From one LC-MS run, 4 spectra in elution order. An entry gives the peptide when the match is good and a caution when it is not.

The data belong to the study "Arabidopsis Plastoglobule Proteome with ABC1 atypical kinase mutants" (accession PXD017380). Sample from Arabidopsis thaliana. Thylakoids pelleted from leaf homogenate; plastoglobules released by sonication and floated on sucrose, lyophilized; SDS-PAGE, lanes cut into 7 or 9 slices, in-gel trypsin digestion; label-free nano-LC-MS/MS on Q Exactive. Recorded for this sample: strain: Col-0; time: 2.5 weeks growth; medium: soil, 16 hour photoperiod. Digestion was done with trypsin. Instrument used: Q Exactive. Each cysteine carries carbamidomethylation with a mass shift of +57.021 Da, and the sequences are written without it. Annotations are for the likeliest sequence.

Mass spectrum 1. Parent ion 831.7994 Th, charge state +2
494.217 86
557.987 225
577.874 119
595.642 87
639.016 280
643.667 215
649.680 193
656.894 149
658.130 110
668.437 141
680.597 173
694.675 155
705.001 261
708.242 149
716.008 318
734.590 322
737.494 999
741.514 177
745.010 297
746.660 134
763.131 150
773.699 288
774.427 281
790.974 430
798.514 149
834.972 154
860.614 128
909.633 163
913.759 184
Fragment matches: -
Sequence: no reliable match

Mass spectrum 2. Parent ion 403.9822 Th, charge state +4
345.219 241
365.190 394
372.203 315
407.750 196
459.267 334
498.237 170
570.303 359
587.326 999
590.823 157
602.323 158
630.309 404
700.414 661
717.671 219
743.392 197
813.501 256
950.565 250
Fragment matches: -
Sequence: unassigned

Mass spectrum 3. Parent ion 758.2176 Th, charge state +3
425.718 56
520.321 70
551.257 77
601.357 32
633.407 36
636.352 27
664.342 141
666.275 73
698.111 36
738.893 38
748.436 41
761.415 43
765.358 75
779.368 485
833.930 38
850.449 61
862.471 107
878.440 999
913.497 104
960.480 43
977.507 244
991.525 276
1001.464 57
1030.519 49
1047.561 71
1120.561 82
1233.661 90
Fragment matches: -
Sequence: no confident match

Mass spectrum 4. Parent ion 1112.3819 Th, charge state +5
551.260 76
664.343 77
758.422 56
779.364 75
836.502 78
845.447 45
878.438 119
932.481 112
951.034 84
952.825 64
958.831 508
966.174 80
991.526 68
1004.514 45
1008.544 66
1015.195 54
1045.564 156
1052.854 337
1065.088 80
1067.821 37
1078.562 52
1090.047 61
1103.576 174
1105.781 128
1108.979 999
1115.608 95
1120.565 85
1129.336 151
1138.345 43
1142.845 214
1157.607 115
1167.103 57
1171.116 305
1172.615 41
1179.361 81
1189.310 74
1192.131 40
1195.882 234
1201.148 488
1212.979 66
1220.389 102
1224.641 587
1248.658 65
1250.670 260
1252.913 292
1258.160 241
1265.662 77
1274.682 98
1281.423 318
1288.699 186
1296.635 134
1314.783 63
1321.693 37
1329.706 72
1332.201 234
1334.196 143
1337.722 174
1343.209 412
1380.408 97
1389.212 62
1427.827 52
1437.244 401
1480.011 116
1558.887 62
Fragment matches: -
Sequence: no reliable match